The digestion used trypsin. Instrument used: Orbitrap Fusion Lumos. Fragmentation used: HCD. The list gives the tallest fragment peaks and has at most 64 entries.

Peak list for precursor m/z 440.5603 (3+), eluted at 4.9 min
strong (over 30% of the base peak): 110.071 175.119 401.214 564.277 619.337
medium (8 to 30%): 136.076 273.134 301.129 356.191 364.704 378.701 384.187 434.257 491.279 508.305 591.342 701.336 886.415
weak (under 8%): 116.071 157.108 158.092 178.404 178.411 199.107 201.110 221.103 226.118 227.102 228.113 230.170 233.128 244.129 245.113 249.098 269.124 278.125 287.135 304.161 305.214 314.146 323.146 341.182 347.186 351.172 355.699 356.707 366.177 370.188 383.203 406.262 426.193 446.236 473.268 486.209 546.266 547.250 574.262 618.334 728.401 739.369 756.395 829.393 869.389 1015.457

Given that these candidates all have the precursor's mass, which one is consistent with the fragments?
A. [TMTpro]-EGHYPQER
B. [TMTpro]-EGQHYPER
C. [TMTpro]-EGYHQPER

Choice B ([TMTpro]-EGQHYPER). b and y ions with a match: 6 for A, 14 for B and 8 for C.

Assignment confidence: near certain, 99%
Explained peaks: 110.07 = imm H; 136.08 = imm Y; 157.11 = y1-H2O; 158.09 = y1-NH3; 175.12 = y1; 199.11 = int. PE-CO; 201.11 = y3²⁺; 227.10 = int. PE; 273.13 = int. HY-CO; 287.14 = y2-NH3; 301.13 = int. HY; 304.16 = y2; 305.21 = cleaved tag; 323.15 = int. GQH; 351.17 = y5²⁺; 370.19 = b4-NH3²⁺; 378.70 = b4²⁺; 383.20 = y3-H2O; 384.19 = y3-NH3; 401.21 = y3; 406.26 = a1; 434.26 = b1; 473.27 = b2-H2O; 486.21 = int. GQHY; 491.28 = b2; 546.27 = y4-H2O; 547.25 = y4-NH3; 564.28 = y4; 591.34 = a3; 619.34 = b3; 701.34 = y5; 728.40 = a4; 739.37 = b4-NH3; 756.40 = b4; 829.39 = y6; 869.39 = y7-NH3; 886.42 = y7